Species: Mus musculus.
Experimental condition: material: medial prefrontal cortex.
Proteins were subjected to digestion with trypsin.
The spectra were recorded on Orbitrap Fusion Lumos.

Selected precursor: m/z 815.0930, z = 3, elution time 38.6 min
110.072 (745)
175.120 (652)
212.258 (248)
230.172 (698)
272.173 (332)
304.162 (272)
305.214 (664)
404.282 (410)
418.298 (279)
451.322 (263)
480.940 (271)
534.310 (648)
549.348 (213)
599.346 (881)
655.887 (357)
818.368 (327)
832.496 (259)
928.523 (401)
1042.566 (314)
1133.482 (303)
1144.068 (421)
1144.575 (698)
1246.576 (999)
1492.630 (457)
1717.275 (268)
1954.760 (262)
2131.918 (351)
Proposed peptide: (+304.21)-VK(+304.21)DMDLWEQQEEER (secure)
Elemental formula: C93[13C]14H169N23[15N]4O35S; Calculated monoisotopic mass: 2442.2346 Da; Precursor error: +9.2 ppm; Matched intensity: 44%; Backbone bonds with an ion: 7 of 13; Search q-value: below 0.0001; Protein match: Eukaryotic translation initiation factor 3 subunit A (Eif3a, P23116); Protein positions: 719-732; Observed mass: 2442.257 Da; Stretches of unproven order: K2-D3, M4-D5, W7-E8, Q9-E12
Fragment assignments:
1246.576 y9
599.346 b5++
305.214 cleaved tag
175.120 y1
1492.630 y11
404.282 b1
655.887 b6++
818.368 y6
1133.482 y8
304.162 y2